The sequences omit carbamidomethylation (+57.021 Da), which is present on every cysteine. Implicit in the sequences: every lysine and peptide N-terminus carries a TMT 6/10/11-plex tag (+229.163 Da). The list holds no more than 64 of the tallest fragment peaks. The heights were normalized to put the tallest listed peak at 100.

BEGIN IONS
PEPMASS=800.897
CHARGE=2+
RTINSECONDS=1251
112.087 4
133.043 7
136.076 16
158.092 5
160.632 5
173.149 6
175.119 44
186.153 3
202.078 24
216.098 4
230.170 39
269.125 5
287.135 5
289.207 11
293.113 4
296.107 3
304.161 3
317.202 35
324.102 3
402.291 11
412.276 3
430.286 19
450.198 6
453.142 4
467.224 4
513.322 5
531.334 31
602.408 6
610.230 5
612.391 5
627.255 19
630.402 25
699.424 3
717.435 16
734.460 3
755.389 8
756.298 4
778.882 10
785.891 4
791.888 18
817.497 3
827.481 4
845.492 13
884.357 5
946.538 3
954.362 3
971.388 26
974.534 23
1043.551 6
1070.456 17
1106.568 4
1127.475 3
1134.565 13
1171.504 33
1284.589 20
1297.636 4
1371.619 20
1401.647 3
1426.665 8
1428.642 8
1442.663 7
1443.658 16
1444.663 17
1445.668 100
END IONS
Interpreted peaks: 175.12 -> y_1, 304.16 -> y_2, 467.22 -> y_3, 627.26 -> y_4, 756.30 -> y_5, 884.36 -> y_6, 971.39 -> y_7, 1070.46 -> y_8, 1171.50 -> y_9, 1284.59 -> y_10, 317.20 -> b_1, 430.29 -> b_2, 531.33 -> b_3, 630.40 -> b_4, 717.44 -> b_5, 845.49 -> b_6, 974.53 -> b_7, 1134.57 -> b_8, 1297.64 -> b_9, 1426.67 -> b_10, 158.09 -> y_1-NH3, 287.14 -> y_2-NH3, 450.20 -> y_3-NH3, 610.23 -> y_4-NH3, 954.36 -> y_7-NH3, 412.28 -> b_2-H2O, 513.32 -> b_3-H2O, 612.39 -> b_4-H2O, 699.42 -> b_5-H2O, 827.48 -> b_6-H2O, 289.21 -> a_1, 402.29 -> a_2, 602.41 -> a_4, 817.50 -> a_6, 946.54 -> a_7, 1106.57 -> a_8, 791.89 -> prec-H2O++, 216.10 -> internal-SQ, 293.11 -> internal-YE, 296.11 -> internal-CY-CO, 324.10 -> internal-CY, 453.14 -> internal-ECY, 112.09 -> imm. R-NH3, 133.04 -> imm. C(cam), 136.08 -> imm. Y, 230.17 -> cleaved tag
Sequences that fit:
- SITVSQECYER [99%]
Monoisotopic mass: 1599.7766 Da
Backbone bonds with an ion: 10 of 10
Termini: one end was not made by the enzyme
Order taken from the database: none

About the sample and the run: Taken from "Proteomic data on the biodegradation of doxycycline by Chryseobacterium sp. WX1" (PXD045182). Sample organism: Chryseobacterium sp. P567. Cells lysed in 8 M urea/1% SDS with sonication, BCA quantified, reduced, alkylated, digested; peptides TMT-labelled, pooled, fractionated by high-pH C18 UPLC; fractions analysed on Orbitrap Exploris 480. Experimental condition: strain: WX1; material: cells; time: 24 h; medium: doxycycline degradation medium. The proteins were cleaved with trypsin. Which instrument and fragmentation? Orbitrap Exploris 480 and HCD.